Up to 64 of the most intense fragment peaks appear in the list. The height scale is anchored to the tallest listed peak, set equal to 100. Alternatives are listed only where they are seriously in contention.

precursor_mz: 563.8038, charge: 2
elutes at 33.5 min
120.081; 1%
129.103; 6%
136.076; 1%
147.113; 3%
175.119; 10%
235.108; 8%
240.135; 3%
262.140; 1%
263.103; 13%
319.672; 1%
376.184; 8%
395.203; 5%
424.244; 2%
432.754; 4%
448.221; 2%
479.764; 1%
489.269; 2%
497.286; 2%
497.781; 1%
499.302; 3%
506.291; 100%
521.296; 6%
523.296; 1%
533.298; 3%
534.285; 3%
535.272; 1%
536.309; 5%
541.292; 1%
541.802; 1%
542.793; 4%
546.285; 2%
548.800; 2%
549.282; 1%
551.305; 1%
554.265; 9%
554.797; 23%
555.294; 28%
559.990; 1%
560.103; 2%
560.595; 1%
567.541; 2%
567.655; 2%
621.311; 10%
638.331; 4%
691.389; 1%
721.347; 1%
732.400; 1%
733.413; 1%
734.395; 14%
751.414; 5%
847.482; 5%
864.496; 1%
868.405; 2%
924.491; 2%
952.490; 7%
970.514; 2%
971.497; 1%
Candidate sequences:
#1 DFILSRGYR [0.99]
Monoisotopic mass: 1125.5931 Da
Precursor error: -0.0 ppm
Share of listed intensity explained: 79%
Backbone bonds with an ion: 7 of 8
Peaks accounted for: 175.119 -> y1 +R | 395.203 -> y3 +GY | 551.305 -> y4 +R | 638.331 -> y5 +S | 319.672 -> y5++ | 751.414 -> y6 +L | 864.496 -> y7 +I | 432.754 -> y7++ | 506.291 -> y8++ +F | 263.103 -> b2 +DF | 376.184 -> b3 +I | 489.269 -> b4 +L | 732.400 -> b6 +SR | 952.490 -> b8 +GY | 534.285 -> y4-NH3 | 621.311 -> y5-NH3 | 733.413 -> y6-H2O | 734.395 -> y6-NH3 | 847.482 -> y7-NH3 | 424.244 -> y7-NH3++ | 497.286 -> y8-H2O++ | 497.781 -> y8-NH3++ | 235.108 -> a2 | 924.491 -> a8 | 554.797 -> p-H2O++ | 555.294 -> p-NH3++ | 120.081 -> imm F | 136.076 -> imm Y

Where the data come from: The sample: run type: standard. Method used for fragmentation: HCD. Material: synthetic peptides.